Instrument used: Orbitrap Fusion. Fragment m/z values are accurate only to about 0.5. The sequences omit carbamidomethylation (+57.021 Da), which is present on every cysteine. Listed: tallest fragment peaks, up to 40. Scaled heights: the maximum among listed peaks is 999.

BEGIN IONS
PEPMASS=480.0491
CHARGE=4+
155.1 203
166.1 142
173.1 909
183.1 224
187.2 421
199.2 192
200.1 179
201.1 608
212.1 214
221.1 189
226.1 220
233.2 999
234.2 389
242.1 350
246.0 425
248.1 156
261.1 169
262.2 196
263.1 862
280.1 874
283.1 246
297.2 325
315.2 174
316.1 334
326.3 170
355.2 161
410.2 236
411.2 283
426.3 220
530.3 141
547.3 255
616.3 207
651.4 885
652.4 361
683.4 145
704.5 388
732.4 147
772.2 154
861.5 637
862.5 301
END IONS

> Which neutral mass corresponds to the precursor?
The calculation (m/z − 1.00728) × 4 returns 1916.167 Da.

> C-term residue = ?
Lysine [K].

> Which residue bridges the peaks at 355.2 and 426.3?
The gap is 71.1, which matches alanine (A), residue mass 71.0.

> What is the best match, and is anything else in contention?
  IFIK[Label:13C(6)15N(2)]PNAQK[Label:13C(6)15N(2)]PLPQALSK[Label:13C(6)15N(2)] (prob. 0.99)

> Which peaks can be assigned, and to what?
155.1: y1 | 242.1: y2 | 355.2: y3 | 426.3: y4 | 651.4: y6 | 326.3: y6^2+ | 861.5: y8 | 704.5: y13^2+ | 261.1: b2 | 233.2: a2 | 652.4: y6 iso1 | 862.5: y8 iso1

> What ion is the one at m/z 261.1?
m/z 261.1: b2, the first 2 residues (IF), charge 1+.